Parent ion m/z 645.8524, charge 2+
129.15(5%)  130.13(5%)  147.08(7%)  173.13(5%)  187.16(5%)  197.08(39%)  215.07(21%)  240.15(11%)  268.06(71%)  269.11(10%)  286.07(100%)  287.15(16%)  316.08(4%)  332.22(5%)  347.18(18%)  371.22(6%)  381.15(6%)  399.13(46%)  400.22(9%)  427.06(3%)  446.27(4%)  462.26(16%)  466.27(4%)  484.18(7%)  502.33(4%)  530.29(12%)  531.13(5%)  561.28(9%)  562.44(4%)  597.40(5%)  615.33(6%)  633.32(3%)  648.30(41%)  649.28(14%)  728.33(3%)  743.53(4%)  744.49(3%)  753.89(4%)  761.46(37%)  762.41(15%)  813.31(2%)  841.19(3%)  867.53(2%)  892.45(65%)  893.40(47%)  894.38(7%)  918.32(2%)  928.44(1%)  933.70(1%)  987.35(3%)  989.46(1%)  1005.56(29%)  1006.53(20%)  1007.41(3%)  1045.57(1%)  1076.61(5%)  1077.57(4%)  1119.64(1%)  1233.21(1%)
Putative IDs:
* [+42.0106]-ATAIMLSVDSIK	near certain, 99%
PTMs: acetylation on the N-terminus
Formula: C56H99N13O19S
Precursor error: +0.1 ppm
Bonds covered: 9 of 11
Protein match: Poly(U)-binding-splicing factor PUF60 isoform X1 (puf60.L, A0A8J0VKP7)
Protein's organism: Xenopus laevis
Observed mass: 1289.690 Da
Explained peaks: 129.15 [y_1-18] | 147.08 [y_1] | 187.16 [a_2] | 197.08 [b_2-18] | 215.07 [b_2] | 268.06 [b_3-18] | 286.07 [b_3] | 347.18 [y_3] | 371.22 [a_4] | 399.13 [b_4] | 400.22 [b_4 isotope] | 462.26 [y_4] | 502.33 [a_5] | 530.29 [b_5] | 531.13 [b_5 isotope] | 561.28 [y_5] | 562.44 [y_5 isotope] | 615.33 [a_6] | 648.30 [y_6] | 649.28 [y_6 isotope] | 743.53 [y_7-18] | 761.46 [y_7] | 762.41 [y_7 isotope] | 892.45 [y_8] | 893.40 [y_8 isotope] | 1005.56 [y_9] | 1006.53 [y_9 isotope] | 1076.61 [y_10] | 1077.57 [y_10 isotope]

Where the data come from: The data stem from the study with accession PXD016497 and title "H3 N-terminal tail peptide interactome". Sampled organism(s): Xenopus laevis. Sample details: material: egg extract; extract: biotinylated H3.3 N-terminal tail peptide pull-down, streptavidin beads. Protease used: trypsin. Instrument and fragmentation method: Orbitrap Fusion, HCD. Fragments were measured at unit resolution, so match them within 0.5 m/z.